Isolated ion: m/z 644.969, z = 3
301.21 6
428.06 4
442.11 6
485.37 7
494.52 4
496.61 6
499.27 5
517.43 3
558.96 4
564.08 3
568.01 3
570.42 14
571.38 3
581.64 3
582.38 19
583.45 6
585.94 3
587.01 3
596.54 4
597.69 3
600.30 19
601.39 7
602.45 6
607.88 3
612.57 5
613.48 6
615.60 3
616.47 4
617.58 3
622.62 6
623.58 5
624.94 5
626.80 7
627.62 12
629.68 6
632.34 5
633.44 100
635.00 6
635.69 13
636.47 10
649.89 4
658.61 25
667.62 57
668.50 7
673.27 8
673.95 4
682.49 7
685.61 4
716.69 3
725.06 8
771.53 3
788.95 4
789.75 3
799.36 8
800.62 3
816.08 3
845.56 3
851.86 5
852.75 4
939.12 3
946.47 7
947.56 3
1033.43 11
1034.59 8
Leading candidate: ENIKDYHSFNDFFTR (confidence 0.99)
Elemental formula: C88H121N23O27; Monoisotopic mass: 1931.8802 Da; Explained intensity: 38%; Bond coverage: 7 of 14; Neutral mass: 1931.885 Da
Matched peaks: y4 (570.42); y6 +ND (799.36); y7 +F (946.47); y8 +S (1033.43); y10^2 +YH (667.62); y12^2 +KD (788.95); y13^2 +I (845.56); b5 (600.30); b5-H2O (582.38); b11-H2O^2 (673.27); y10-H2O^2 or y10-NH3^2 (658.61); y4+i (571.38); b5-H2O+i (583.45); b5+i (601.39); y7+i (947.56); y8+i (1034.59)

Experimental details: Species listed for the study: Bathymodiolus thermophilus and Bathymodiolus azoricus. Sample conditions: material: gill tissue. Digestion was done with trypsin. Low-resolution MS/MS; allow 0.5 m/z on fragment masses.